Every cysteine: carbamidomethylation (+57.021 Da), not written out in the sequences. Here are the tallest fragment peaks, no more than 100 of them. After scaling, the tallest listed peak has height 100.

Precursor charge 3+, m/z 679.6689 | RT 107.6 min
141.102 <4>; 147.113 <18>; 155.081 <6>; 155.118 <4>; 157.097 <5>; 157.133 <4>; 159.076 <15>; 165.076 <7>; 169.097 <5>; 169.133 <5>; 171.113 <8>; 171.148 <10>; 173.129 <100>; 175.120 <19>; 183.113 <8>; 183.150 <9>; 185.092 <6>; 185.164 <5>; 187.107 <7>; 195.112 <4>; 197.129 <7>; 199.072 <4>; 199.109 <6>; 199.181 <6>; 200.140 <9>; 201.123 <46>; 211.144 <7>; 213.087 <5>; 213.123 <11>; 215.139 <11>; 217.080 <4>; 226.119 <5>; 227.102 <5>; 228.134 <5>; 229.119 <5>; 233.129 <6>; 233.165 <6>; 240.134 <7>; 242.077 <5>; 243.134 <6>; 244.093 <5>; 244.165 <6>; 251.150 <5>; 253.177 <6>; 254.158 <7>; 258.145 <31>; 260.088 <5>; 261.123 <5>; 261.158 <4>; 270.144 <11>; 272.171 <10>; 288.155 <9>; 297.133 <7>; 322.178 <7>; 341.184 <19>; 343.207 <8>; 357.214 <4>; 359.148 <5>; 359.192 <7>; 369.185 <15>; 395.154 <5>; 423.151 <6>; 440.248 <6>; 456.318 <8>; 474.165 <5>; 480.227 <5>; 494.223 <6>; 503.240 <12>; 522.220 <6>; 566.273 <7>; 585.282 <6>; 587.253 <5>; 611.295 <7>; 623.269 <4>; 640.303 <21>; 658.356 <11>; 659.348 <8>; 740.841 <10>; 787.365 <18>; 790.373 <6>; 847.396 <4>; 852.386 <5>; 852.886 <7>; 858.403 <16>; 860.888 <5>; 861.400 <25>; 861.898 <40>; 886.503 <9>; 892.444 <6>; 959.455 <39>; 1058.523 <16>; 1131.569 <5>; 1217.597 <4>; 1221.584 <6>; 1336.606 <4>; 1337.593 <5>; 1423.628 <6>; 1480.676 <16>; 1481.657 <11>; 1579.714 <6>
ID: TVSAVVGSDYVTAFHCAPR
Confidence in the match: 99%
Not ruled out: -
Modifications: only the fixed ones; Molecular formula: C89H137N25O28S; Precursor mass error: +3.1 ppm; Backbone bonds with an ion: 17 of 18; Peptide ends: one end was not made by the enzyme; Order not fixed by the main ion series: T1-V2
Assignments: [(141.10, "AP-CO internal"), (157.10, "VG internal"), (159.08, "SA internal"), (169.10, "AP internal"), (171.11, "AV internal"), (173.13, "a2"), (175.12, "y1"), (183.11, "b2-H2O"), (187.11, "VS internal"), (201.12, "b2"), (240.13, "VSA-H2O internal"), (242.08, "GSD-H2O internal"), (258.15, "VSA internal"), (260.09, "GSD internal"), (270.14, "b3-H2O"), (272.17, "y2"), (288.16, "b3"), (341.18, "b4-H2O"), (343.21, "y3"), (357.21, "VSAV internal"), (359.19, "b4"), (423.15, "GSDY internal"), (440.25, "b5-H2O"), (480.23, "y8++"), (503.24, "y4"), (611.30, "y10++"), (623.27, "y5-NH3"), (640.30, "y5"), (740.84, "y13++"), (787.37, "y6"), (790.37, "y14++"), (858.40, "y7"), (959.46, "y8"), (1058.52, "y9"), (1221.58, "y10"), (1336.61, "y11"), (1423.63, "y12"), (1480.68, "y13"), (1579.71, "y14")]

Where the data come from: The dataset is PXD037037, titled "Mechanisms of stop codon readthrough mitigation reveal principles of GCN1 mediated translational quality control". The study's record names Caenorhabditis elegans and Homo sapiens. Digestion: trypsin. Fragmentation by HCD; spectra measured on Q Exactive HF.